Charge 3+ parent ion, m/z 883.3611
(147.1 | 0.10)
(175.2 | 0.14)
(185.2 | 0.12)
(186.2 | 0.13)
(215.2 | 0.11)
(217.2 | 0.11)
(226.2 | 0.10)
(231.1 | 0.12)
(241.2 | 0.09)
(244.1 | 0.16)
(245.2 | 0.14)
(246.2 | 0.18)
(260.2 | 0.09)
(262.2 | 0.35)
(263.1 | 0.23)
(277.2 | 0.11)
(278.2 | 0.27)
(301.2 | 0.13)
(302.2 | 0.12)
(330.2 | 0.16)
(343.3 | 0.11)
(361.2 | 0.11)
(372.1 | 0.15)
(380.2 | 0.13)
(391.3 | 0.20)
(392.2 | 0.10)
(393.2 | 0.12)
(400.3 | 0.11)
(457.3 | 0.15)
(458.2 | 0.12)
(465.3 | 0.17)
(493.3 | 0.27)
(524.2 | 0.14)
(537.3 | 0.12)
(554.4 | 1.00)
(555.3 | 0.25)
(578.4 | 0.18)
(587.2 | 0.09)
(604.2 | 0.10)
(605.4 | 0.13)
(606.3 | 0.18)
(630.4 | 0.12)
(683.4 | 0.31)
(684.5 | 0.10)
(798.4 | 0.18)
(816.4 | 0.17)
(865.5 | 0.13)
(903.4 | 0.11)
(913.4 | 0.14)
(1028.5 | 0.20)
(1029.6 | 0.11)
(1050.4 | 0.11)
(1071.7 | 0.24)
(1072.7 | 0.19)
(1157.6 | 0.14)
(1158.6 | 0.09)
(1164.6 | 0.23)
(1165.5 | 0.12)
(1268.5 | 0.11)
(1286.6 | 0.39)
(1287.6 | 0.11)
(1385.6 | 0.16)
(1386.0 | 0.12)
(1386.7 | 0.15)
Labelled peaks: 175.2 -> y1 +R | 400.3 -> y3 +PQ | 457.3 -> y4 +G | 554.4 -> y5 +P | 683.4 -> y6 +E | 798.4 -> y7 +D | 913.4 -> y8 +D | 1028.5 -> y9 +D | 1157.6 -> y10 +E | 1286.6 -> y11 +E | 1385.6 -> y12 +V | 231.1 -> b2 +DD | 330.2 -> b3 +V | 524.2 -> b5 +GH | 262.2 -> b5++ | 816.4 -> b7 +YE | 903.4 -> b8 +S | 1050.4 -> b9 +M(+15.99) | 1268.5 -> y11-H2O | 1164.6 -> b10 or b21-H2O++ | 555.3 -> y5 M+1 | 684.5 -> y6 M+1 | 1029.6 -> y9 M+1 | 1158.6 -> y10 M+1 | 1287.6 -> y11 M+1
Assignment: DDVGHYESM(+15.99)NVVEEDDDEPGPQR (confidence 99%)
Modifications: oxidation on M9
Formula: C107H158N30O47S
Precursor mass error: -0.1 ppm

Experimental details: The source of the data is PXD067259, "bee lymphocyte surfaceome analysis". The sample comes from Apis mellifera. Sample details: material: hemocytes; extract: cell-surface tryptic shaving peptides. The digesting enzyme was trypsin. MS/MS on Orbitrap Exploris 240, fragmentation by HCD. MS2 resolution: low (0.5 m/z tolerance).